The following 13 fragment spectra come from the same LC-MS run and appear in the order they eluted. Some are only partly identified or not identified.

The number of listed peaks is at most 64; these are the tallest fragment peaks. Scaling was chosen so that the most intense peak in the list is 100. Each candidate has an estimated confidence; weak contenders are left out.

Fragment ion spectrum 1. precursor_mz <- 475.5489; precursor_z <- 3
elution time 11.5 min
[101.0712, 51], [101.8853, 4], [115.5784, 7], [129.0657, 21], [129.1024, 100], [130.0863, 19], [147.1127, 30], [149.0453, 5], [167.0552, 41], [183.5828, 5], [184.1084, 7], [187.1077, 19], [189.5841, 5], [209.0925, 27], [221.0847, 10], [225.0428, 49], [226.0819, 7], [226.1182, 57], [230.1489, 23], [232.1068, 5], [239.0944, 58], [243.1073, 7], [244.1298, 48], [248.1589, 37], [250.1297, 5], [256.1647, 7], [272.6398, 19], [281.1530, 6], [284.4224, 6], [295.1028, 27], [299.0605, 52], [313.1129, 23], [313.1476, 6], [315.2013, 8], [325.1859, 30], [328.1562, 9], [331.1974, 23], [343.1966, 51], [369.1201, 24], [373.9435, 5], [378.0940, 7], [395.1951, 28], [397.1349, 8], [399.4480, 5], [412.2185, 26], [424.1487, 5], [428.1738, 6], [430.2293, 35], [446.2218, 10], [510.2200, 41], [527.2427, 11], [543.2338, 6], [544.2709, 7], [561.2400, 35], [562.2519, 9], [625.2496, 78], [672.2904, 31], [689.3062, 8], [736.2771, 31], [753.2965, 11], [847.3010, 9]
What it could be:
- DKVSNQQDDM[+15.9949]TK (prob. 0.99)
Mods: oxidation on M10 | Monoisotopic mass: 1423.6249 Da | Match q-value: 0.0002 | Order not shown by the fragments: D1-K2
Peak identities:
ion	m/z
imm(Q)	101.0712
y2-H2O²⁺	115.5784
y1-H2O	129.1024
y1-NH3	130.0863
y1	147.1127
VS internal	187.1077
b2-H2O	226.1182
y2-H2O	230.1489
NQ internal	243.1073
b2	244.1298
y2	248.1589
b5²⁺	272.6398
a3	315.2013
b3-H2O	325.1859
b6-NH3²⁺	328.1562
y3-CH4SO	331.1974
b3	343.1966
DDM[+15.9949] internal	378.0940
y3	395.1951
b4-H2O	412.2185
b4	430.2293
y4-CH4SO	446.2218
y4	510.2200
b5-NH3	527.2427
b5	544.2709
y5	625.2496
y6-CH4SO	689.3062
y6-NH3	736.2771

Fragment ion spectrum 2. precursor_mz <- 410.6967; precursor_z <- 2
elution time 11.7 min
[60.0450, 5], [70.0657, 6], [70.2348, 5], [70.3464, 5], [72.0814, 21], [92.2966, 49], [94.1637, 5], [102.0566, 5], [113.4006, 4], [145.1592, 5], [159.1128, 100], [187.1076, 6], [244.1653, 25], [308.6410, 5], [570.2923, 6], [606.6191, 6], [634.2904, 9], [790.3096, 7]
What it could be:
- SVNM[+15.9949]EPK (prob. 0.80)
Peak identities:
ion	m/z
a1	60.0450
imm(P)	70.0657
imm(V)	72.0814
imm(E)	102.0566
a2	159.1128
b2	187.1076
y2	244.1653
y5-H2O²⁺	308.6410
y5-CH4SO	570.2923
y5	634.2904

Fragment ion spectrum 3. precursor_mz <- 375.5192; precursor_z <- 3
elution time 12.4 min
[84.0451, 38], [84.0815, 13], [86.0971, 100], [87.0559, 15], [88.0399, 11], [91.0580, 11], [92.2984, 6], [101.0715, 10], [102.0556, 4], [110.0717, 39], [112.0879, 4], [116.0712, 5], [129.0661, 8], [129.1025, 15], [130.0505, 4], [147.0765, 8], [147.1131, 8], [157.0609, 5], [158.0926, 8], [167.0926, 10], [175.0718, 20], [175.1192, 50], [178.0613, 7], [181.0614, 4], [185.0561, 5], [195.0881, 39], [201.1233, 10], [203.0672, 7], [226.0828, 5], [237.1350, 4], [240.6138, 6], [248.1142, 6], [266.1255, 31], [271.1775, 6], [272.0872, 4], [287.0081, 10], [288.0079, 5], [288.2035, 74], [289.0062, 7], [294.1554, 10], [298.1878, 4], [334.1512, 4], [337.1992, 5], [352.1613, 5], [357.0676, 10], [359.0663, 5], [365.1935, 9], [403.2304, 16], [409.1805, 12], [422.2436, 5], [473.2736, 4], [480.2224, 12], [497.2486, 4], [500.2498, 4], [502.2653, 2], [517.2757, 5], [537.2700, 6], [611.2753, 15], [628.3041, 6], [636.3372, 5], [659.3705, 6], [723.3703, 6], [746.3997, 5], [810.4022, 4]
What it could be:
- AGHVDQNDIR (prob. 0.99)
Mods: none | Monoisotopic mass: 1123.5370 Da | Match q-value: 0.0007 | Order not shown by the fragments: A1-G2
Peak identities:
ion	m/z
imm(Q-NH3)	84.0451
imm(L/I)	86.0971
imm(N)	87.0559
imm(D)	88.0399
a2	101.0715
imm(H)	110.0717
imm(R-NH3)	112.0879
b2	129.0661
y1-NH3	158.0926
GH-CO internal	167.0926
y1	175.1192
GH internal	195.0881
HV internal	237.1350
b5²⁺	240.6138
b3-H2O	248.1142
b3	266.1255
y2-NH3	271.1775
y2	288.2035
GHV internal	294.1554
a4	337.1992
HVD internal	352.1613
b4	365.1935
y3	403.2304
GHVD internal	409.1805
b5	480.2224
y4-NH3	500.2498
y4	517.2757
y5-NH3	628.3041

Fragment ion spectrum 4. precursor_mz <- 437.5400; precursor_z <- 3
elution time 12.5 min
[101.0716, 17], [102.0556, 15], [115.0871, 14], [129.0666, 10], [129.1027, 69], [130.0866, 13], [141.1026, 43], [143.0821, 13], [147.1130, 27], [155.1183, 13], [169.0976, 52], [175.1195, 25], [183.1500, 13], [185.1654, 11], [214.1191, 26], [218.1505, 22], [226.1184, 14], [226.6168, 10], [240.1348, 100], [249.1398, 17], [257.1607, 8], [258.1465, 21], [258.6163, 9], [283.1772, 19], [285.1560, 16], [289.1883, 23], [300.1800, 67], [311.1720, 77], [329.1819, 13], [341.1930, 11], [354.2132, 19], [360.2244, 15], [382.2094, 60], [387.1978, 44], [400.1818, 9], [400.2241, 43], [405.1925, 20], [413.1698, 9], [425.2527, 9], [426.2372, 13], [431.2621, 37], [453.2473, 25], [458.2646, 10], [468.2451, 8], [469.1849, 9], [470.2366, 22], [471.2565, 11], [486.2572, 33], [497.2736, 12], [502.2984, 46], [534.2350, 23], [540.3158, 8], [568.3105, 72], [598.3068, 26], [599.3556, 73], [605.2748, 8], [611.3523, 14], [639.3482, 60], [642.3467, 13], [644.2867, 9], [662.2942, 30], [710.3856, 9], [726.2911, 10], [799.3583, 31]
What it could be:
- KEEVVGAEM[+15.9949]M[+15.9949]R (prob. 0.90)
Mods: oxidation on M9 and oxidation on M10 | Monoisotopic mass: 1309.6006 Da | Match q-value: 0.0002 | Order not shown by the fragments: K1-E2, E3-V4, A7-M10
Peak identities:
ion	m/z
imm(E)	102.0556
y1	175.1195
b2-H2O	240.1348
b2	258.1465
y3-CH4SO	405.1925
a4	458.2646
b4-H2O	468.2451
b4	486.2572
y4-CH4SO	534.2350
y5-CH4SO	605.2748
b6	642.3467
y6-CH4SO	662.2942
y6	726.2911

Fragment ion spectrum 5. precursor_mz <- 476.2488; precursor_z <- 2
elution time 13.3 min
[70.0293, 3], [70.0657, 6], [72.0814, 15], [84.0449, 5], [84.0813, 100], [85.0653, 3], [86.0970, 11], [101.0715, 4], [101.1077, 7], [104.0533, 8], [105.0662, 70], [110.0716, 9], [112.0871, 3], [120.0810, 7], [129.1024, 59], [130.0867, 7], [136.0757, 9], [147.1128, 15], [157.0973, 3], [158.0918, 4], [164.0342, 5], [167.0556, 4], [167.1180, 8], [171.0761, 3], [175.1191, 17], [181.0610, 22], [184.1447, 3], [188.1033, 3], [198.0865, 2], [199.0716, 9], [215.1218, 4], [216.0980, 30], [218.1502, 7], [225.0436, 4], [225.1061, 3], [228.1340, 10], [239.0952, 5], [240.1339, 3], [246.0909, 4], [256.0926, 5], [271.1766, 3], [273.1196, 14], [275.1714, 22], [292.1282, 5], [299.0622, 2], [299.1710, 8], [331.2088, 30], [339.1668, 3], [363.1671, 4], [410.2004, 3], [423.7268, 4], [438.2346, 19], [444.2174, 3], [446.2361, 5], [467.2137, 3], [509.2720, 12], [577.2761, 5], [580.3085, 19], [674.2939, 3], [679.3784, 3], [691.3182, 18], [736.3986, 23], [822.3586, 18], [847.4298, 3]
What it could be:
- SQGVAAYGAK (prob. 0.99)
Mods: none | Monoisotopic mass: 950.4821 Da | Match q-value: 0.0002 | Order not shown by the fragments: S1-Q2
Peak identities:
ion	m/z
imm(V)	72.0814
imm(Q-NH3)	84.0449
imm(K-NH3)	84.0813
imm(Q)	101.0715
imm(K)	101.1077
y1-H2O	129.1024
y1-NH3	130.0867
imm(Y)	136.0757
y1	147.1128
a2	188.1033
b2-H2O	198.0865
b2-NH3	199.0716
b2	216.0980
y2	218.1502
GVA internal	228.1340
b3-NH3	256.0926
b3	273.1196
y3	275.1714
AYG internal	292.1282
GVAA internal	299.1710
AAYG internal	363.1671
y4	438.2346
y5	509.2720
y6	580.3085
y7	679.3784
y8	736.3986
y9-NH3	847.4298
Likely also present: KMNMDGVR [z=2] - y1 175.1191, y3 331.2088, y4 446.2361, y5 577.2761, y6 691.3182, y7 822.3586

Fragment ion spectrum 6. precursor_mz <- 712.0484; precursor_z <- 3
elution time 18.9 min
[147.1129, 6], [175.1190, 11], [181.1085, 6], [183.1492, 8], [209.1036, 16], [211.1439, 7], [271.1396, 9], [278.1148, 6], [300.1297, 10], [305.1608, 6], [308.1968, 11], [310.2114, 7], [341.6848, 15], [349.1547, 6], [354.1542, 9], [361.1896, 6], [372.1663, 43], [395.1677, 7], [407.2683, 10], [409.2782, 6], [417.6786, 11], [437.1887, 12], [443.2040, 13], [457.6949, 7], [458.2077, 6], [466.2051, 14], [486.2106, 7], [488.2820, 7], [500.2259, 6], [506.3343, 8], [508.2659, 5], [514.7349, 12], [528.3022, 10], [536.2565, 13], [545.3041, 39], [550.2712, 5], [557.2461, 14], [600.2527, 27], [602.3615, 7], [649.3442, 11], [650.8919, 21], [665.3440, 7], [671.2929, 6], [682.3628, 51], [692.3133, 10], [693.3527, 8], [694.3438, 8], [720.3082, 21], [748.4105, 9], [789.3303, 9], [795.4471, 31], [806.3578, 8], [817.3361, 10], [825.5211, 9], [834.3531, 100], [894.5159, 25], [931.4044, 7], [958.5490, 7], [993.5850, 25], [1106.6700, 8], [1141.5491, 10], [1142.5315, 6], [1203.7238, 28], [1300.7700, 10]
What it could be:
- YAHAGGYNPPIVVIHGNQVK (prob. 0.90)
Mods: none | Monoisotopic mass: 2133.1120 Da | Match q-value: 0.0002 | Order not shown by the fragments: Y1-H3, N17-V19
Peak identities:
ion	m/z
y1	147.1129
AH-CO internal	181.1085
PI-CO internal	183.1492
AH internal	209.1036
PI internal	211.1439
YN internal	278.1148
GNQ internal	300.1297
PPI internal	308.1968
PIV internal	310.2114
y6²⁺	341.6848
b3-H2O	354.1542
b3	372.1663
PPIV internal	407.2683
PIVV internal	409.2782
b8²⁺	417.6786
HGNQ internal	437.1887
b4	443.2040
b9-NH3²⁺	457.6949
b9²⁺	466.2051
y4	488.2820
b5	500.2259
PPIVV internal	506.3343
b10²⁺	514.7349
y5	545.3041
b6	557.2461
y11²⁺	602.3615
y12²⁺	650.8919
y6	682.3628
a7	692.3133
b7	720.3082
y7	795.4471
a8	806.3578
b8	834.3531
y8	894.5159
b9	931.4044
y9	993.5850
y10	1106.6700
b11	1141.5491
y11	1203.7238
y12	1300.7700

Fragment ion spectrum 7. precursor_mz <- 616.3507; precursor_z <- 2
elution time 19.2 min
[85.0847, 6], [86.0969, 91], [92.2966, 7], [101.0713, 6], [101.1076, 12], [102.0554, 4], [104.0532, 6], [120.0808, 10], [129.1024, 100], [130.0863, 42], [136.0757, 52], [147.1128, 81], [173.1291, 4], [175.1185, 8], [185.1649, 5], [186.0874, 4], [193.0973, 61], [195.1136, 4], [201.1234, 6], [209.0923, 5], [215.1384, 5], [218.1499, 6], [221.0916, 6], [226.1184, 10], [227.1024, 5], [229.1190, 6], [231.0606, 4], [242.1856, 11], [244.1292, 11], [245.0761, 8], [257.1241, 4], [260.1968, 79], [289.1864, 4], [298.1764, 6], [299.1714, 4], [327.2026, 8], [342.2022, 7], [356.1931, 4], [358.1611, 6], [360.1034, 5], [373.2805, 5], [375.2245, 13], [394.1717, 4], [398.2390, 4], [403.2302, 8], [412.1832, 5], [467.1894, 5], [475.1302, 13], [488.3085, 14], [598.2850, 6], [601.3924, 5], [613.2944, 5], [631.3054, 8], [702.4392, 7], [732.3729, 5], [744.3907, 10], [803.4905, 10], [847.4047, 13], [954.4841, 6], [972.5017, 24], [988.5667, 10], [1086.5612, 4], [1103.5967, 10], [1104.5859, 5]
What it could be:
- KDGQTTLLDLK (prob. 0.99)
Mods: none | Monoisotopic mass: 1230.6820 Da | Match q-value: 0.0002 | Order not shown by the fragments: G3-Q4
Peak identities:
ion	m/z
imm(L/I)	86.0969
imm(Q)	101.0713
a1	101.1076
y1-H2O	129.1024
y1-NH3	130.0863
y1	147.1128
GQ internal	186.0874
LD-CO internal	201.1234
TL internal	215.1384
b2-H2O	226.1184
b2-NH3	227.1024
LD internal	229.1190
y2-H2O	242.1856
b2	244.1292
y2	260.1968
LLD internal	342.2022
y3	375.2245
b4-NH3	412.1832
y4	488.3085
y5	601.3924
b6-H2O	613.2944
b6	631.3054
y6	702.4392
b7	744.3907
y7	803.4905
b9-H2O	954.4841
b9	972.5017
y9	988.5667
y10-NH3	1086.5612
y10	1103.5967

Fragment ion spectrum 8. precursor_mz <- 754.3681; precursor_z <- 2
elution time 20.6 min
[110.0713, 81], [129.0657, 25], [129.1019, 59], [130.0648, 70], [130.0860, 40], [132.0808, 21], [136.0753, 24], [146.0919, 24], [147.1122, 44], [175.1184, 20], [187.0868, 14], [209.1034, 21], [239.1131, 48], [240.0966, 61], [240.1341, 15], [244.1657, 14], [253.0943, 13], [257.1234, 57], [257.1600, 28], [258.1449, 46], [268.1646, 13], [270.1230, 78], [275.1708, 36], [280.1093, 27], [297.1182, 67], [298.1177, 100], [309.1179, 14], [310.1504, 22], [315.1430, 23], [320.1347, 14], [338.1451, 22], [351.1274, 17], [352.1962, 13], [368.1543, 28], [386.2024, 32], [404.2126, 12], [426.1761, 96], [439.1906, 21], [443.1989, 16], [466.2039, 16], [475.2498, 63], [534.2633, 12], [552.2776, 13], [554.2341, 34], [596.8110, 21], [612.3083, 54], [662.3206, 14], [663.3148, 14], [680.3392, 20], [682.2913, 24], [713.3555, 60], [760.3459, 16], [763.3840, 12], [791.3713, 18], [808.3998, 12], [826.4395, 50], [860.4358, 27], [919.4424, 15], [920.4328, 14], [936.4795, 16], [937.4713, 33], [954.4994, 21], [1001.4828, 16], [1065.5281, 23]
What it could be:
- [-17.0265]-QWQQQLTHAEQK (prob. 0.99)
Mods: cyclisation to pyroglutamate on the N-terminus | Monoisotopic mass: 1506.7215 Da | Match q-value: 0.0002 | Order not shown by the fragments: Q1-W2
Peak identities:
ion	m/z
imm(H)	110.0713
y1-H2O	129.1019
y1-NH3	130.0860
y1	147.1122
HA internal	209.1034
TH internal	239.1131
QQ internal	257.1234
y2-H2O	257.1600
y2-NH3	258.1449
a2	270.1230
y2	275.1708
b2-H2O	280.1093
b2	298.1177
THA internal	310.1504
WQ internal	315.1430
HAE-H2O internal	320.1347
HAE internal	338.1451
LTH internal	352.1962
y3-H2O	386.2024
y3	404.2126
b3	426.1761
THAE internal	439.1906
WQQ internal	443.1989
HAEQ internal	466.2039
y4	475.2498
b4	554.2341
y10-H2O²⁺	596.8110
y5	612.3083
b5	682.2913
y6	713.3555
y7	826.4395
y8-H2O	936.4795
y8-NH3	937.4713
y8	954.4994
y9-NH3	1065.5281

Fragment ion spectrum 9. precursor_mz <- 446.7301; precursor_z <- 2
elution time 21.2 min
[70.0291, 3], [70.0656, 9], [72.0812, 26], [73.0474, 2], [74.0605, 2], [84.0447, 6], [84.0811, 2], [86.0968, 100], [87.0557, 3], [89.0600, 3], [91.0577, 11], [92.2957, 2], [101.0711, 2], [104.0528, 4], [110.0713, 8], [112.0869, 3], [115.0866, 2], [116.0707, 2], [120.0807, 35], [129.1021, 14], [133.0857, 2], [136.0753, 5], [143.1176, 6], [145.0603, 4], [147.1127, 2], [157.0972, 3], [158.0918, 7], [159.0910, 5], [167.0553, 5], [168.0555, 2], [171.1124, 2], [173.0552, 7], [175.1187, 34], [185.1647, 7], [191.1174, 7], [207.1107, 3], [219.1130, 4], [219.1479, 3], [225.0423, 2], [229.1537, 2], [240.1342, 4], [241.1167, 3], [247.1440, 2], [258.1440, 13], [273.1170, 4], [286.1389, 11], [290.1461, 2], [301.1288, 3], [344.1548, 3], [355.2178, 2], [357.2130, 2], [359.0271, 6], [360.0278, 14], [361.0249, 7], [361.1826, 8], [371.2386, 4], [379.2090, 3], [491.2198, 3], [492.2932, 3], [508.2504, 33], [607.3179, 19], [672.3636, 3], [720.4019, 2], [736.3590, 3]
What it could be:
- GVDEIFGR (prob. 0.75)
- GVEDIFGR (prob. 0.10)
The peaks leave doubt about the order of one residue pair.
Peak identities (first sequence):
ion	m/z
imm(V)	72.0812
imm(E-H2O)	84.0447
imm(L/I)	86.0968
imm(R-NH3)	112.0869
imm(F)	120.0807
a2	129.1021
b2	157.0972
y1-NH3	158.0918
y1	175.1187
y3	379.2090
y4	492.2932
y6	736.3590

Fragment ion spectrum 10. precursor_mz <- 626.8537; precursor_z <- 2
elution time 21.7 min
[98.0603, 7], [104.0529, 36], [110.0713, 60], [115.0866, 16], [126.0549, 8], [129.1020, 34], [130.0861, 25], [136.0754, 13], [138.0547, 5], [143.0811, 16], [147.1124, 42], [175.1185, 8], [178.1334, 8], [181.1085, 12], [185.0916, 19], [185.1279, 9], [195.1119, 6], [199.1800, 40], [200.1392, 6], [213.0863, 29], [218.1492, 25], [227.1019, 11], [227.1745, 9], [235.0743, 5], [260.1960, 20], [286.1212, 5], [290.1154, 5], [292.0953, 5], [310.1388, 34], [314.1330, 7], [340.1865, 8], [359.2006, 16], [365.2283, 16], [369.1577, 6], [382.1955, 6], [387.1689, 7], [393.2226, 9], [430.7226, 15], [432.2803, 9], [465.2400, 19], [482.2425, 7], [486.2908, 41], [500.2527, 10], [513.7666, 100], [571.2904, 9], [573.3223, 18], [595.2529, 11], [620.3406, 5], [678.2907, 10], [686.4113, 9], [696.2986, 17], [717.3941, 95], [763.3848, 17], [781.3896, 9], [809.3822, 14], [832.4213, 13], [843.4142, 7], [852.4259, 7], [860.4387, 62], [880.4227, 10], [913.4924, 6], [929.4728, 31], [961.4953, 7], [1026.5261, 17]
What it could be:
- LIPPDPGMTLAK (prob. 0.99)
Mods: none | Monoisotopic mass: 1251.6897 Da | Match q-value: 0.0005 | Order not shown by the fragments: G7-M8, T9-L10
Peak identities:
ion	m/z
imm(M)	104.0529
y1-H2O	129.1020
y1-NH3	130.0861
y1	147.1124
PD-CO internal	185.0916
LA internal	185.1279
PP internal	195.1119
a2	199.1800
y2-H2O	200.1392
PD internal	213.0863
y2	218.1492
b2	227.1745
PGM internal	286.1212
PPD internal	310.1388
y7²⁺	359.2006
PGMT internal	387.1689
y4	432.2803
y9²⁺	465.2400
PGMTL internal	500.2527
y10²⁺	513.7666
PGMTLA internal	571.2904
PPDPGM internal	595.2529
y6	620.3406
y7	717.3941
y8	832.4213
y9	929.4728
y10	1026.5261
Likely also present: AAM[+15.9949]SGMLSPELK [z=2] - b2 143.0811, y2 260.1960, b3 290.1154, y4 486.2908, y5 573.3223, b7 678.2907, y9 961.4953

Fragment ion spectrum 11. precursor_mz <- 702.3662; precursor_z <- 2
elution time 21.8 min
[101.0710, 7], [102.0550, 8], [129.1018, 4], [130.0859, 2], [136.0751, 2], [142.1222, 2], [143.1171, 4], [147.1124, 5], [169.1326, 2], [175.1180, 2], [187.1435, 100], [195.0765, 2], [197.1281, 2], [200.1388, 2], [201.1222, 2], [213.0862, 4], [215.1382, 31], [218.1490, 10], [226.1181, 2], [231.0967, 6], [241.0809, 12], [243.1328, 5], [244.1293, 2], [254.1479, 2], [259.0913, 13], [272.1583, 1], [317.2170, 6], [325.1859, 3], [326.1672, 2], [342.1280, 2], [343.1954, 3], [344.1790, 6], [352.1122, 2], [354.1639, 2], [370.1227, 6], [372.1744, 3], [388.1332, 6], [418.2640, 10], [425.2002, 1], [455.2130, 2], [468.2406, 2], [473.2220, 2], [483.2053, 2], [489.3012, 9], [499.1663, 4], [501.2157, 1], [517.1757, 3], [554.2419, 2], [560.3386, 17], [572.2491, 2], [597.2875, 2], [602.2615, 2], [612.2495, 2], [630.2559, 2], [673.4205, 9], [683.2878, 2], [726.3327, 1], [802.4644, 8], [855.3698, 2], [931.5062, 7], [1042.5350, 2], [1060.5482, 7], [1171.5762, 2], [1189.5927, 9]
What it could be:
- TLEEEEIAATVAK (prob. 0.99)
Mods: none | Monoisotopic mass: 1402.7191 Da | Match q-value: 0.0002 | Order not shown by the fragments: T1-L2
Peak identities:
ion	m/z
imm(E)	102.0550
y1-H2O	129.1018
y1-NH3	130.0859
y1	147.1124
a2	187.1435
b2-H2O	197.1281
y2-H2O	200.1388
y2-NH3	201.1222
b2	215.1382
y2	218.1490
AAT-H2O internal	226.1181
EE-CO internal	231.0967
EE-H2O internal	241.0809
LE internal	243.1328
AAT internal	244.1293
EE internal	259.0913
y6-NH3²⁺	272.1583
y3	317.2170
b3-H2O	326.1672
AATV internal	343.1954
b3	344.1790
LEE-H2O internal	354.1639
EEE-H2O internal	370.1227
LEE internal	372.1744
EEE internal	388.1332
y4	418.2640
b4-H2O	455.2130
b4	473.2220
y5	489.3012
LEEE internal	501.2157
EEEE internal	517.1757
y6	560.3386
b5	602.2615
y7	673.4205
y8	802.4644
y9	931.5062
y10-H2O	1042.5350
y10	1060.5482
y11-H2O	1171.5762
y11	1189.5927

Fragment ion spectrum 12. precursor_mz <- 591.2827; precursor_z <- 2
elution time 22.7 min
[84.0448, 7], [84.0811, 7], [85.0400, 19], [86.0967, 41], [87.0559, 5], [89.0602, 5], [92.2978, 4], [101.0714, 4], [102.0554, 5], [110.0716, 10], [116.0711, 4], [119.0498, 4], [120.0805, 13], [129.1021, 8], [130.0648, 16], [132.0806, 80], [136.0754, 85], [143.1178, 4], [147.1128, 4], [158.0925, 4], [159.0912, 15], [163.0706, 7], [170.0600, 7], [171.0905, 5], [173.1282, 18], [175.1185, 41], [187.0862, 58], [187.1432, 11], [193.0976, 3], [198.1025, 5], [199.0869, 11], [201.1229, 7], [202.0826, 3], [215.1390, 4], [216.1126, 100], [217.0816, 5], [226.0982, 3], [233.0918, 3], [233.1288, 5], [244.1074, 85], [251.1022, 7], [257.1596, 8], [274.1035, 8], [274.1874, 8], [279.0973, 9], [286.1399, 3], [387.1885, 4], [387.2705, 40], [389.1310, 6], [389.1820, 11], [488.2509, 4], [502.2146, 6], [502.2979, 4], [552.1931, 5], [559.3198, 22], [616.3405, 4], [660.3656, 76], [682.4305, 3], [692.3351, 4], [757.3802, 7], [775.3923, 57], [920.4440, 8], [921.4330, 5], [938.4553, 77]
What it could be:
- GWYDTGDIVR (prob. 0.99)
Mods: none | Monoisotopic mass: 1180.5513 Da | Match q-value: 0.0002 | Order not shown by the fragments: G1-W2
Peak identities:
ion	m/z
imm(L/I)	86.0967
imm(Y)	136.0754
y1-NH3	158.0925
imm(W)	159.0912
y1	175.1185
a2	216.1126
DT internal	217.0816
b2-H2O	226.0982
b2	244.1074
YD-CO internal	251.1022
y2-NH3	257.1596
DTG internal	274.1035
y2	274.1874
YD internal	279.0973
GDI internal	286.1399
TGDI internal	387.1885
y3	387.2705
DTGD internal	389.1310
y4	502.2979
y5	559.3198
y6	660.3656
y7-H2O	757.3802
y7	775.3923
y8-H2O	920.4440
y8-NH3	921.4330
y8	938.4553

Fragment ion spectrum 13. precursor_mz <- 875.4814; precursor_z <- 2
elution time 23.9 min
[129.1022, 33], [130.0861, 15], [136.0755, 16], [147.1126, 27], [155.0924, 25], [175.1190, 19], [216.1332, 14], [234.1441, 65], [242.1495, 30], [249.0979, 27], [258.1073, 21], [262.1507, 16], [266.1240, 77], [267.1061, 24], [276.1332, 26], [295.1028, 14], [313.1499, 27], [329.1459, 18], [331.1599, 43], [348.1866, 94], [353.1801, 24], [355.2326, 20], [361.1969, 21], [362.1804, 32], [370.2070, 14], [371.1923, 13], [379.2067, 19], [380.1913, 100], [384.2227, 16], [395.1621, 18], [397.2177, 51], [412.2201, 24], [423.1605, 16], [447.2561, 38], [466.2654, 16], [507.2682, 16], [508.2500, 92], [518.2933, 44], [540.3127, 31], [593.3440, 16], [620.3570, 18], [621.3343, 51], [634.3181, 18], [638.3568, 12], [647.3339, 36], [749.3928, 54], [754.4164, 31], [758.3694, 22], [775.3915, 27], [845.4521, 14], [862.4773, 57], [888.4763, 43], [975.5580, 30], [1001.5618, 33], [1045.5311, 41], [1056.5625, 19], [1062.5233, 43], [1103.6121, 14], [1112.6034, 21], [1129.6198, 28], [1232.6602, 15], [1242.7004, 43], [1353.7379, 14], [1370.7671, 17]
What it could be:
- LEHQLQLLQEAVNSK (prob. 0.99)
Mods: none | Monoisotopic mass: 1748.9421 Da | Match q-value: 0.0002 | Order not shown by the fragments: L1-E2
Peak identities:
ion	m/z
y1-H2O	129.1022
y1-NH3	130.0861
y1	147.1126
y2-H2O	216.1332
y2	234.1441
QL internal	242.1495
EH-H2O internal	249.0979
QE internal	258.1073
HQ internal	266.1240
EH internal	267.1061
QEA internal	329.1459
y3-NH3	331.1599
y3	348.1866
LQE-H2O internal	353.1801
LQL internal	355.2326
b3-H2O	362.1804
QLQ internal	370.2070
LQE internal	371.1923
HQL internal	379.2067
b3	380.1913
y4	447.2561
HQLQ internal	507.2682
b4	508.2500
y5	518.2933
b5	621.3343
y6	647.3339
b6	749.3928
y13²⁺	754.4164
y7-NH3	758.3694
y7	775.3915
b7-NH3	845.4521
b7	862.4773
y8	888.4763
b8	975.5580
y9	1001.5618
b9	1103.6121
y10	1129.6198
b10	1232.6602
y11	1242.7004
y12-NH3	1353.7379
y12	1370.7671

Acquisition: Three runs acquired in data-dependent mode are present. Enzyme used for proteolysis: trypsin. Fragmentation method: HCD.